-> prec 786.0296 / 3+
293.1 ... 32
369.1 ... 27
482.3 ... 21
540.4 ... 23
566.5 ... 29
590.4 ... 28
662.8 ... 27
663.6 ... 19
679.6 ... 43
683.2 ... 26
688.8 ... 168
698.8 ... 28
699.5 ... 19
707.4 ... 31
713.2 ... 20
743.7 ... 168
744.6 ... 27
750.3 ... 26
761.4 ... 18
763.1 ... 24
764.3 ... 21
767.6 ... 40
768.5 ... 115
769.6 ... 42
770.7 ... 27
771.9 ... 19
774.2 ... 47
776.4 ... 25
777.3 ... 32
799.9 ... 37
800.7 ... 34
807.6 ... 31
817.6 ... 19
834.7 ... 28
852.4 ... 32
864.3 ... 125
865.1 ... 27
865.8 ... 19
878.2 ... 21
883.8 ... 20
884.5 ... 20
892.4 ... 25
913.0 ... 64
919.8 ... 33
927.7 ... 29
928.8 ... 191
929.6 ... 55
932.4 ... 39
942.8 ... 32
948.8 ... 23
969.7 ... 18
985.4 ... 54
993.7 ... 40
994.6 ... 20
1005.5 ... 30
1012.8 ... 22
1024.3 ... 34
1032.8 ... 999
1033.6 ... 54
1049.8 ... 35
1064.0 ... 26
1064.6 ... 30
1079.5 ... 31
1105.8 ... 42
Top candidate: YEPLYHPDYVFDQVEQADK
Confidence: 99%
Monoisotopic mass: 2355.0695 Da; Cleavages seen: 3 of 18; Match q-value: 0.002; Precursor neutral mass: 2355.067 Da; Residues the ladder does not order: Y1-E2, P3-V10, D12-K19
Peak annotations: 293.1 b2 | 540.4 y9²⁺ | 688.8 y17³⁺ | 768.5 y13-H2O²⁺ | 932.4 y8 | 1032.8 y17²⁺ | 1079.5 y9

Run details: Digestion: trypsin. Which instrument and fragmentation? LTQ Orbitrap Velos and CID. Fragment masses are of low resolution, good to about 0.5 m/z.